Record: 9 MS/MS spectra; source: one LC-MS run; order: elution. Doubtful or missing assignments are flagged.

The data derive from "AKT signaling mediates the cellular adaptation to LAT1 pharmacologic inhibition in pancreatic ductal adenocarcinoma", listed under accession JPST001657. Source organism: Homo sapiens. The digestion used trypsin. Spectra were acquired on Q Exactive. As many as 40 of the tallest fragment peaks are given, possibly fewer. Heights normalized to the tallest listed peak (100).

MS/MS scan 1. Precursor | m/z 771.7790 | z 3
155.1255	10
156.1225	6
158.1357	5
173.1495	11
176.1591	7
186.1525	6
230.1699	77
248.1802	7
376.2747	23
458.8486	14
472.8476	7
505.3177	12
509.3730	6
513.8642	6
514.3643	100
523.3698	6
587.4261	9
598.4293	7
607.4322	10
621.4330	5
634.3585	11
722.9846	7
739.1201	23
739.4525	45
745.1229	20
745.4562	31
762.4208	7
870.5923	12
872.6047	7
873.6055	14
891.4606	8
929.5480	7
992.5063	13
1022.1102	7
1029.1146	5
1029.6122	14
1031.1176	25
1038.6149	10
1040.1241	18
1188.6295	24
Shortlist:
1) (tmt)-K(tmt)K(tmt)T(ph)PVTEQEEK(tmt) (confidence 99%)
Protein: Sister chromatid cohesion protein PDS5 homolog B (PDS5B, Q9NTI5)
Fragment ions:
155.1255	10	?
156.1225	6	?
158.1357	5	?
173.1495	11	?
176.1591	7	?
186.1525	6	?
230.1699	77	whole tag
248.1802	7	?
376.2747	23	y1
458.8486	14	?
472.8476	7	b2^2+
505.3177	12	y2
509.3730	6	?
513.8642	6	?
514.3643	100	b3-98^2+
523.3698	6	?
587.4261	9	b1
598.4293	7	?
607.4322	10	?
621.4330	5	?
634.3585	11	y3
722.9846	7	?
739.1201	23	precursor-98^3+
739.4525	45	precursor-98^3+ 13C
745.1229	20	?
745.4562	31	?
762.4208	7	y4
870.5923	12	?
872.6047	7	?
873.6055	14	?
891.4606	8	y5
929.5480	7	?
992.5063	13	y6
1022.1102	7	?
1029.1146	5	?
1029.6122	14	?
1031.1176	25	?
1038.6149	10	?
1040.1241	18	?
1188.6295	24	y8

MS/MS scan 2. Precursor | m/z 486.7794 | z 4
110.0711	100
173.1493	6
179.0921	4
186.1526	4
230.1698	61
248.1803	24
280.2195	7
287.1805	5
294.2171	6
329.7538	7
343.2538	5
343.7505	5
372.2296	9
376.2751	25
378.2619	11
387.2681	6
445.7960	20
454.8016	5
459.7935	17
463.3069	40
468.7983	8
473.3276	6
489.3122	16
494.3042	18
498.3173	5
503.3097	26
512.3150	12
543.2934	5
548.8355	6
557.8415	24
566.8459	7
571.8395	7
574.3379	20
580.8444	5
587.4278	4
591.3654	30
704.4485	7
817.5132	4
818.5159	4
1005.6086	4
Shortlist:
1) (tmt)-K(tmt)VS(ph)YSHIQSK(tmt) (confidence 70%)
2) (tmt)-K(tmt)VSYS(ph)HIQSK(tmt) (confidence 25%)
Positional isomers that this scan does not fully resolve.
Protein: Microtubule-associated protein 4 (MAP4, P27816)
Fragment ions, taking the likeliest candidate:
110.0711	100	imm H
173.1493	6	?
179.0921	4	?
186.1526	4	?
230.1698	61	whole tag
248.1803	24	?
280.2195	7	?
287.1805	5	y3-18^2+
294.2171	6	b1^2+
329.7538	7	?
343.2538	5	?
343.7505	5	b2^2+
372.2296	9	?
376.2751	25	y1
378.2619	11	b3-98^2+
387.2681	6	?
445.7960	20	?
454.8016	5	?
459.7935	17	b4-98^2+
463.3069	40	y2
468.7983	8	?
473.3276	6	?
489.3122	16	?
494.3042	18	?
498.3173	5	?
503.3097	26	b5-98^2+
512.3150	12	?
543.2934	5	b5-18^2+
548.8355	6	?
557.8415	24	?
566.8459	7	?
571.8395	7	b6-98^2+
574.3379	20	y3-17
580.8444	5	?
587.4278	4	b1
591.3654	30	y3
704.4485	7	y4
817.5132	4	?
818.5159	4	?
1005.6086	4	b5-98

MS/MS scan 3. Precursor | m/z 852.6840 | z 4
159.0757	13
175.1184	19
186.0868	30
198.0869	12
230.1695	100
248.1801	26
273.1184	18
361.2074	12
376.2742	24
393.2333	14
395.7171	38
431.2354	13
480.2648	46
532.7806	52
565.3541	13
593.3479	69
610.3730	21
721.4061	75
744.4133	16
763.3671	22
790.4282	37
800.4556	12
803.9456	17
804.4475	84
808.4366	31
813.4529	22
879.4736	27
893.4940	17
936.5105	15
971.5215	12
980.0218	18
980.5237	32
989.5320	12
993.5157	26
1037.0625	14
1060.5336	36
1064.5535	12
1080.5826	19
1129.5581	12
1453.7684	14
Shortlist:
1) (tmt)-YSLQSANASSLSSGQLK(tmt)S(ph)PSLSQSQASR (confidence 98%)
Protein: Activity-dependent neuroprotector homeobox protein (ADNP, Q9H2P0)
Fragment ions:
159.0757	13	int SA
175.1184	19	y1
186.0868	30	int AN
198.0869	12	?
230.1695	100	whole tag
248.1801	26	?
273.1184	18	int SAN
361.2074	12	?
376.2742	24	?
393.2333	14	b1
395.7171	38	?
431.2354	13	?
480.2648	46	b2
532.7806	52	?
565.3541	13	a3
593.3479	69	b3
610.3730	21	?
721.4061	75	b4
744.4133	16	?
763.3671	22	y7
790.4282	37	b5-18
800.4556	12	y13-98^2+
803.9456	17	?
804.4475	84	?
808.4366	31	b5
813.4529	22	?
879.4736	27	b6
893.4940	17	?
936.5105	15	y16-98^2+
971.5215	12	?
980.0218	18	y17-98^2+
980.5237	32	y17-98^2+ 13C
989.5320	12	?
993.5157	26	b7
1037.0625	14	?
1060.5336	36	y10
1064.5535	12	b8
1080.5826	19	?
1129.5581	12	y11-98
1453.7684	14	?

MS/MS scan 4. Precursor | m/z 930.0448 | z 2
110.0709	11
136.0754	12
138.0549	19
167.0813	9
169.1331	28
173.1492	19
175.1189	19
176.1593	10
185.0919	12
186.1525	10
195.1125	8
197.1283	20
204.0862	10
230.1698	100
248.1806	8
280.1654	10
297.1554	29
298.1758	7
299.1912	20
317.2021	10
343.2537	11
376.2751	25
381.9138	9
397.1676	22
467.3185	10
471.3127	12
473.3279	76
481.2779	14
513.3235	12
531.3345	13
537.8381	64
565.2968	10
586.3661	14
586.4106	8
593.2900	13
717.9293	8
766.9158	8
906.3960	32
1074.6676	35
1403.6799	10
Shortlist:
1) (tmt)-S(ph)PVPAQIAITVPK(tmt) (confidence 90%)
Protein: Eukaryotic translation initiation factor 4 gamma 3 (EIF4G3, O43432)
Fragment ions:
110.0709	11	?
136.0754	12	?
138.0549	19	?
167.0813	9	?
169.1331	28	?
173.1492	19	?
175.1189	19	?
176.1593	10	?
185.0919	12	?
186.1525	10	?
195.1125	8	?
197.1283	20	?
204.0862	10	?
230.1698	100	whole tag
248.1806	8	?
280.1654	10	?
297.1554	29	?
298.1758	7	?
299.1912	20	?
317.2021	10	?
343.2537	11	?
376.2751	25	y1
381.9138	9	?
397.1676	22	b1
467.3185	10	?
471.3127	12	?
473.3279	76	y2
481.2779	14	?
513.3235	12	?
531.3345	13	?
537.8381	64	?
565.2968	10	a3
586.3661	14	?
586.4106	8	?
593.2900	13	b3
717.9293	8	?
766.9158	8	?
906.3960	32	?
1074.6676	35	?
1403.6799	10	?

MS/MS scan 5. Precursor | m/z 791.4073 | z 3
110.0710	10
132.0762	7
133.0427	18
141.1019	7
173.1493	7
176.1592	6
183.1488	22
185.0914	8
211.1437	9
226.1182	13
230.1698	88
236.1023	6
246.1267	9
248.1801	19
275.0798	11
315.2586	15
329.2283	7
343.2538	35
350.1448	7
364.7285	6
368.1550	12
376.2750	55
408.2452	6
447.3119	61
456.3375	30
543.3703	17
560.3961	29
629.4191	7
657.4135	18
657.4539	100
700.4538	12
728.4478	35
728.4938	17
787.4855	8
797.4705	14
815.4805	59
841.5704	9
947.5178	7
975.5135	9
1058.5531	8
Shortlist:
1) (tmt)-IISNASC(cam)T(ph)TNC(cam)LAPLAK(tmt) (confidence 60%)
2) (tmt)-IISNASC(cam)TT(ph)NC(cam)LAPLAK(tmt) (confidence 40%)
Positional isomers that this scan does not fully resolve.
Protein: Glyceraldehyde-3-phosphate dehydrogenase (GAPDH, P04406)
Fragment ions, taking the likeliest candidate:
110.0710	10	?
132.0762	7	?
133.0427	18	imm C(cam)
141.1019	7	?
173.1493	7	?
176.1592	6	?
183.1488	22	int PL-28
185.0914	8	?
211.1437	9	int PL
226.1182	13	?
230.1698	88	whole tag
236.1023	6	?
246.1267	9	?
248.1801	19	?
275.0798	11	int NC(cam)
315.2586	15	a1
329.2283	7	y4^2+
343.2538	35	b1
350.1448	7	?
364.7285	6	?
368.1550	12	?
376.2750	55	y1
408.2452	6	?
447.3119	61	y2
456.3375	30	b2
543.3703	17	b3
560.3961	29	y3
629.4191	7	a4
657.4135	18	b4
657.4539	100	y4
700.4538	12	a5
728.4478	35	b5
728.4938	17	?
787.4855	8	a6
797.4705	14	b6-18
815.4805	59	b6
841.5704	9	y6
947.5178	7	a7
975.5135	9	b7
1058.5531	8	b8-98

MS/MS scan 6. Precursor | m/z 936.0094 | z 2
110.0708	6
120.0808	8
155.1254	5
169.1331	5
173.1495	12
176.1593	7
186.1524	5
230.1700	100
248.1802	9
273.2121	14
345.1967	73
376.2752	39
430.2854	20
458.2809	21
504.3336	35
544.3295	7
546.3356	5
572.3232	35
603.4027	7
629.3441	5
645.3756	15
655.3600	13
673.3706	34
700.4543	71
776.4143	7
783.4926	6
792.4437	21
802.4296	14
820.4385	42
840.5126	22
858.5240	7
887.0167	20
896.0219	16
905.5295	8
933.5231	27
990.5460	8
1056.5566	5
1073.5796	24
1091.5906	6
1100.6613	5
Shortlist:
1) (tmt)-DINTFLGT(ph)PVQK(tmt) (confidence 99%)
Protein: Proliferation marker protein Ki-67 (MKI67, P46013)
Fragment ions:
110.0708	6	?
120.0808	8	imm F
155.1254	5	?
169.1331	5	?
173.1495	12	?
176.1593	7	?
186.1524	5	?
230.1700	100	whole tag
248.1802	9	?
273.2121	14	?
345.1967	73	b1
376.2752	39	y1
430.2854	20	a2
458.2809	21	b2
504.3336	35	y2
544.3295	7	a3
546.3356	5	?
572.3232	35	b3
603.4027	7	y3
629.3441	5	?
645.3756	15	a4
655.3600	13	b4-18
673.3706	34	b4
700.4543	71	y4
776.4143	7	?
783.4926	6	y5-98
792.4437	21	a5
802.4296	14	b5-18
820.4385	42	b5
840.5126	22	y6-98
858.5240	7	?
887.0167	20	precursor-98^2+
896.0219	16	?
905.5295	8	a6
933.5231	27	b6
990.5460	8	b7
1056.5566	5	?
1073.5796	24	b8-98
1091.5906	6	?
1100.6613	5	y8-98

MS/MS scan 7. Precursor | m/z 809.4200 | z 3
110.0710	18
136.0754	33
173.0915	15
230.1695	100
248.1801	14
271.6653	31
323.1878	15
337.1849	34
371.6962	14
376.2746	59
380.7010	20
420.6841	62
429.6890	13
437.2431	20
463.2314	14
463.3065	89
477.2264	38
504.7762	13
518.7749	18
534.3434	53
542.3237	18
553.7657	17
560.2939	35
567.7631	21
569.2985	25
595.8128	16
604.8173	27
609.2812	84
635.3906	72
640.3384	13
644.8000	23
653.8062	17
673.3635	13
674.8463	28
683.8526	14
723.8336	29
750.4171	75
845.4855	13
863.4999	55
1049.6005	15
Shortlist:
1) (tmt)-RSS(ph)MSLYTAASVIDTASK(tmt) (confidence 55%)
2) (tmt)-RS(ph)SMSLYTAASVIDTASK(tmt) (confidence 45%)
Positional isomers that this scan does not fully resolve.
Protein: Rho guanine nucleotide exchange factor 17 (ARHGEF17, Q96PE2)
Fragment ions, taking the likeliest candidate:
110.0710	18	?
136.0754	33	imm Y
173.0915	15	int TA
230.1695	100	whole tag
248.1801	14	?
271.6653	31	b3-98^2+
323.1878	15	?
337.1849	34	b4-98^2+
371.6962	14	?
376.2746	59	y1
380.7010	20	b5-98^2+
420.6841	62	b5-18^2+
429.6890	13	b5^2+
437.2431	20	b6-98^2+
463.2314	14	?
463.3065	89	y2
477.2264	38	b6-18^2+
504.7762	13	?
518.7749	18	b7-98^2+
534.3434	53	y3
542.3237	18	b3-98
553.7657	17	?
560.2939	35	?
567.7631	21	b7^2+
569.2985	25	b8-98^2+
595.8128	16	?
604.8173	27	b9-98^2+
609.2812	84	b8-18^2+
635.3906	72	y4
640.3384	13	b10-98^2+
644.8000	23	b9-18^2+
653.8062	17	b9^2+
673.3635	13	b4-98
674.8463	28	?
683.8526	14	b11-98^2+
723.8336	29	b11-18^2+
750.4171	75	y5
845.4855	13	y6-18
863.4999	55	y6
1049.6005	15	y8

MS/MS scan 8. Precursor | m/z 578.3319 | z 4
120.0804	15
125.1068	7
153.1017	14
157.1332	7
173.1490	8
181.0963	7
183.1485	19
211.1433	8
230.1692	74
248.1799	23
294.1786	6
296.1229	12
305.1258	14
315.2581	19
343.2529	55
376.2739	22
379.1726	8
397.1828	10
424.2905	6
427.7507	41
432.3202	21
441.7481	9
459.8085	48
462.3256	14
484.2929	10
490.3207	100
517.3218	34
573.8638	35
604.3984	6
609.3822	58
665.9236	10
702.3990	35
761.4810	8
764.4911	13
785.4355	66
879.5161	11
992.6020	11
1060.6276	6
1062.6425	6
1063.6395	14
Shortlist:
1) (tmt)-LFPDT(ph)PLALDANK(tmt)K(tmt) (confidence 99%)
Protein: Interleukin enhancer-binding factor 3 (ILF3, Q12906)
Fragment ions:
120.0804	15	imm F
125.1068	7	?
153.1017	14	?
157.1332	7	?
173.1490	8	?
181.0963	7	?
183.1485	19	int PL-28
211.1433	8	int PL
230.1692	74	whole tag
248.1799	23	?
294.1786	6	?
296.1229	12	?
305.1258	14	?
315.2581	19	a1
343.2529	55	b1
376.2739	22	y1
379.1726	8	?
397.1828	10	?
424.2905	6	y3^2+
427.7507	41	?
432.3202	21	?
441.7481	9	?
459.8085	48	y4^2+
462.3256	14	a2
484.2929	10	?
490.3207	100	b2
517.3218	34	y5^2+
573.8638	35	y6^2+
604.3984	6	?
609.3822	58	y7^2+
665.9236	10	y8^2+
702.3990	35	b4
761.4810	8	?
764.4911	13	?
785.4355	66	b5-98
879.5161	11	?
992.6020	11	?
1060.6276	6	?
1062.6425	6	?
1063.6395	14	?

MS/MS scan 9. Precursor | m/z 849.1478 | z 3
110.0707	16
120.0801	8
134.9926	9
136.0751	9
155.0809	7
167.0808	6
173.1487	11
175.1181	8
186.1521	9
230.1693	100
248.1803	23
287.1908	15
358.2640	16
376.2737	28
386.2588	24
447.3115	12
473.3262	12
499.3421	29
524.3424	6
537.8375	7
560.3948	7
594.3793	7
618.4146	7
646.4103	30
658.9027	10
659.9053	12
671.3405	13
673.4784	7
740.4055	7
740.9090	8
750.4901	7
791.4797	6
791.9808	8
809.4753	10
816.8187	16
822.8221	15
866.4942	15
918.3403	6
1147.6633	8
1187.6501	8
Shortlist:
1) (tmt)-GVLFYGPPGC(cam)GK(tmt)T(ph)LLAK(tmt) (confidence 99%)
Protein: Transitional endoplasmic reticulum ATPase (VCP, P55072)
Fragment ions:
110.0707	16	?
120.0801	8	imm F
134.9926	9	?
136.0751	9	imm Y
155.0809	7	?
167.0808	6	?
173.1487	11	?
175.1181	8	?
186.1521	9	?
230.1693	100	whole tag
248.1803	23	?
287.1908	15	b1
358.2640	16	a2
376.2737	28	y1
386.2588	24	b2
447.3115	12	y2
473.3262	12	?
499.3421	29	b3
524.3424	6	?
537.8375	7	?
560.3948	7	y3
594.3793	7	?
618.4146	7	a4
646.4103	30	b4
658.9027	10	?
659.9053	12	?
671.3405	13	?
673.4784	7	y4
740.4055	7	?
740.9090	8	?
750.4901	7	?
791.4797	6	?
791.9808	8	?
809.4753	10	b5
816.8187	16	?
822.8221	15	?
866.4942	15	b6
918.3403	6	?
1147.6633	8	?
1187.6501	8	?